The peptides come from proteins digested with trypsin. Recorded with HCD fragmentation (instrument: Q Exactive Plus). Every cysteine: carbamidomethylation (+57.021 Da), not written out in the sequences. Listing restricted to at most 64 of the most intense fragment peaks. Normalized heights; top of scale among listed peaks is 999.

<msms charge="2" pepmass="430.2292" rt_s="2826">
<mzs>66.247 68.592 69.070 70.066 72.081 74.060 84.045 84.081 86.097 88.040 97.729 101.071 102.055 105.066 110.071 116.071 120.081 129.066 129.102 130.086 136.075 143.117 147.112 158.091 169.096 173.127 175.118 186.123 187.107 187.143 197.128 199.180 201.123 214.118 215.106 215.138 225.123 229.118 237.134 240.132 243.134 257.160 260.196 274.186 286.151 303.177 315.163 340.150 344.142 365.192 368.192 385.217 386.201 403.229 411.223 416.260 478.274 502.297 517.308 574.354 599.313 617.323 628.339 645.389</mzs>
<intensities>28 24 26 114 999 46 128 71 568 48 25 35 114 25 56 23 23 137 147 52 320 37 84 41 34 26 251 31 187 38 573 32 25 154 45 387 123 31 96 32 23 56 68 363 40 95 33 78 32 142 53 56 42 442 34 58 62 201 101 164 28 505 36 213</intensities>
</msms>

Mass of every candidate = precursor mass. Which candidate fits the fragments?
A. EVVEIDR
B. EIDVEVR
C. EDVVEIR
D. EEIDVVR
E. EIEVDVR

Option B. Tally of matched b and y ions: 3 for A, 6 for B, 2 for C, 2 for D and 4 for E.

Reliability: 99%
Labelled peaks:
72.081 V immonium
84.045 E-H2O immonium
86.097 L/I immonium
88.040 D immonium
102.055 a1
158.091 y1-NH3
175.118 y1
201.123 int ID-CO
215.138 a2
225.123 b2-H2O
229.118 int ID
243.134 b2
257.160 y2-NH3
274.186 y2
340.150 b3-H2O
344.142 int DVE
385.217 y3-H2O
386.201 y3-NH3
403.229 y3
502.297 y4
599.313 y5-H2O
617.323 y5
Further peaks fit a co-eluting peptide: VHQLYETIQR, 3+, precursor 429.57. Ions: b2 237.134, y2 303.177, b3 365.192, y3 416.260, b4 478.274, y4 517.308